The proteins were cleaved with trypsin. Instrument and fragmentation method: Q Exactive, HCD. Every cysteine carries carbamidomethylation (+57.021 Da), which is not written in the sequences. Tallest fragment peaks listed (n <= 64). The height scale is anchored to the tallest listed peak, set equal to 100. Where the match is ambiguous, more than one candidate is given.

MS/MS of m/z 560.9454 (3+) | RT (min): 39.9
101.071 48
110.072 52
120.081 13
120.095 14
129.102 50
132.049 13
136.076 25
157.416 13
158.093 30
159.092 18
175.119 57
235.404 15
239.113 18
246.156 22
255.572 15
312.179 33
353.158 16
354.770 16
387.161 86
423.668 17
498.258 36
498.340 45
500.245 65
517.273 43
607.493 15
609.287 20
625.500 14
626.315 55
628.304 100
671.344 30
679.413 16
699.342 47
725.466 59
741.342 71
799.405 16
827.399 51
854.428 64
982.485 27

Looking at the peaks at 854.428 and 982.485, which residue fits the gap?
It works out to 128.057, which fits glutamine (Q) (residue mass 128.059).

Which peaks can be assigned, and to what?
175.119 [y1], 312.179 [y2], 498.258 [y3], 626.315 [y4], 741.342 [y5], 854.428 [y6], 982.485 [y7], 387.161 [b3], 500.245 [b4], 628.304 [b5], 699.342 [b6], 827.399 [b7], 158.093 [y1-NH3], 609.287 [y4-NH3], 671.344 [a6], 799.405 [a7], 101.071 [immonium Q], 110.072 [immonium H], 159.092 [immonium W]

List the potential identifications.
RDDLQAQIDQWHR (99%)